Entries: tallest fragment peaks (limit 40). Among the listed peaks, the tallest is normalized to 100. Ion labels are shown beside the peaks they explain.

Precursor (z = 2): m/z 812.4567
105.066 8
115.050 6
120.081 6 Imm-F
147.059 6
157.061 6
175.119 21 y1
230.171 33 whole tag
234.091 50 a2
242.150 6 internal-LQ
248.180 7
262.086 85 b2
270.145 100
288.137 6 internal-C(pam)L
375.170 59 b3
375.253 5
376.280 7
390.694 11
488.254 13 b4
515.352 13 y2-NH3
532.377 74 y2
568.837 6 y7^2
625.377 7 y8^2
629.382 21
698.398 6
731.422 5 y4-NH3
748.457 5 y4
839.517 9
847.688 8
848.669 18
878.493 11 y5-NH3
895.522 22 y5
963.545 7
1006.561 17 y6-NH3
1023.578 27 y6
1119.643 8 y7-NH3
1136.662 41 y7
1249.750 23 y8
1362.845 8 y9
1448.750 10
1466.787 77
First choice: SC(pam)LLLQFTDK(tmt)R
P(correct): 99%
Modified residues: propionamide on C2 and a TMT 6/10/11-plex tag on K10 | Molecular formula: C69[13C]4H123N18[15N]O20S | Calculated mass: 1622.9017 Da | Error: -1.8 ppm | Explained intensity: 64% | Bonds covered: 8 of 10

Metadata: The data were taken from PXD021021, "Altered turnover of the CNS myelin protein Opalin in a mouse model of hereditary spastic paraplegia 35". The sample derives from Mus musculus. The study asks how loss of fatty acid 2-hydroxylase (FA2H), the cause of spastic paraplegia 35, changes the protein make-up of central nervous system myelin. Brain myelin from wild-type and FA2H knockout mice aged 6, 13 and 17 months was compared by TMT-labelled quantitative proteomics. Recorded for this sample: material: brain myelin; mixed conditions: wild type and FA2H knockout at 6, 13 and 17 months. Proteolysis: trypsin. Instrument used: LTQ Orbitrap Velos. These are deconvoluted peaks, so an ion of higher charge, the precursor included, can appear at its 1+ m/z.